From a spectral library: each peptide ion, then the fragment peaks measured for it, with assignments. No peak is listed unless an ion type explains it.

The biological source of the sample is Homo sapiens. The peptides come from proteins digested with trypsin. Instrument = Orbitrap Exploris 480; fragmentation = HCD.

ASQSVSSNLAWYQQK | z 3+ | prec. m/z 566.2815
129.102 15 y1-H2O
130.086 6 y1-NH3
131.081 10 a2
136.076 12 immonium Y
147.113 14 y1
159.076 10 b2
159.091 45 immonium W
257.161 5 y2-H2O
258.144 9 y2-NH3
269.122 5 b3-H2O
275.172 15 y2
289.113 5 internal SSN
292.127 8 internal YQ
356.155 10 b4-H2O
368.177 19 y5-NH3(2+)
376.687 10 y5(2+)
385.219 11 y3-H2O
386.206 14 y3-NH3
402.196 5 internal SQSV
403.232 14 y3
420.188 5 internal YQQ
455.226 14 b5-H2O
473.233 10 b5
549.260 8 y4-NH3
735.340 8 y5-NH3
743.330 14 b8-H2O
744.322 8 b8-NH3
752.372 100 y5
761.342 20 b8
823.409 57 y6
874.421 11 b9
936.489 8 y7
Certainty: 99%

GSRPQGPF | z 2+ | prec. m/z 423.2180
120.081 24 immonium F
263.139 41 y2
283.143 6 b6-H2O(2+)
283.638 10 b6-NH3(2+)
292.151 5 b6(2+)
301.161 20 b3
320.160 13 y3
332.164 16 b7-NH3(2+)
340.677 13 b7(2+)
498.279 14 a5
526.274 39 b5
555.299 28 a6
566.268 21 b6-NH3
583.295 100 b6
701.372 7 y6
Certainty: 95%